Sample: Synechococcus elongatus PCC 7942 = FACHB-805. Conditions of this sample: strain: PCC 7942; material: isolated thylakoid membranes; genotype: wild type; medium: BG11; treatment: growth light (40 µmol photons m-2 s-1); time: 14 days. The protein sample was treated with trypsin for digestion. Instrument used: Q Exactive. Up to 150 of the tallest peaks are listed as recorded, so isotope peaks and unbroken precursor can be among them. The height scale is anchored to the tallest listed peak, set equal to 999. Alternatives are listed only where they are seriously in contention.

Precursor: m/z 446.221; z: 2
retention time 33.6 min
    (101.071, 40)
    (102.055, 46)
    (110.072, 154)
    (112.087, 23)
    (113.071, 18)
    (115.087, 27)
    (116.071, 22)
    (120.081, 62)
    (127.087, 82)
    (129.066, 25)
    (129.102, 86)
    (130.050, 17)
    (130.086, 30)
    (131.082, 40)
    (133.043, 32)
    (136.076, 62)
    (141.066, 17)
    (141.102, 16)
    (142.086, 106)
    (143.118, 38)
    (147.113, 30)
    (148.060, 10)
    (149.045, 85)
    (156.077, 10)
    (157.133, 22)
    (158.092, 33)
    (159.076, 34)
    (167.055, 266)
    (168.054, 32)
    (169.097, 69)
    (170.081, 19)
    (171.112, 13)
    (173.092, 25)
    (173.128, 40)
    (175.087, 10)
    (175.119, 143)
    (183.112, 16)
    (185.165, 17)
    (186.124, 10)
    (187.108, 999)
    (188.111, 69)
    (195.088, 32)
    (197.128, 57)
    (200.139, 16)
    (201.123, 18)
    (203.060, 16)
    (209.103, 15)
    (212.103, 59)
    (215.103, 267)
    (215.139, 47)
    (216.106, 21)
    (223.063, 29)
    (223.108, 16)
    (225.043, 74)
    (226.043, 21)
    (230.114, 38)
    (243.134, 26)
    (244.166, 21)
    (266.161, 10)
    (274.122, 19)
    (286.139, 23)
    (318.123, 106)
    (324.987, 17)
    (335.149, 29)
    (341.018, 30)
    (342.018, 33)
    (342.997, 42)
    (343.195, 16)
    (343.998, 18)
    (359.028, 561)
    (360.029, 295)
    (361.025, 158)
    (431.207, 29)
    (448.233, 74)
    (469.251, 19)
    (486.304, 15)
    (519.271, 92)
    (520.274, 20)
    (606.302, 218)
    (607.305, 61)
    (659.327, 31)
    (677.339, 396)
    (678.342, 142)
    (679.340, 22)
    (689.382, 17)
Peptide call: DVASALC(cam)R
Confidence: 0.99
Theoretical neutral mass: 890.4280 Da; Explained intensity: 50%; Backbone bonds with an ion: 6 of 7; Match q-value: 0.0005; Source protein: Uncharacterized protein (SEA0044, Q8GIS8); Position in protein: 83-90; Protein's organism: Synechococcus elongatus; Observed mass: 890.427 Da; Residues whose order the peaks leave open: D1-V2
Labelled peaks:
187.108 a2
677.339 y6
215.103 b2
606.302 y5
175.119 y1
678.342 y6 M+1
318.123 y2-NH3
519.271 y4
448.233 y3
188.111 a2 M+1
607.305 y5 M+1
212.103 ASA-H2O internal
131.082 AS-CO internal
230.114 ASA internal
143.118 VA-CO internal
159.076 AS internal
158.092 y1-NH3
133.043 immonium C(cam)
659.327 y6-H2O
431.207 y3-NH3
335.149 y2
286.139 b3
112.087 immonium R-NH3
679.340 y6 M+2
216.106 b2 M+1
520.274 y4 M+1
274.122 LC(cam) internal
141.066 AS-H2O internal
343.195 ASAL internal
171.112 VA internal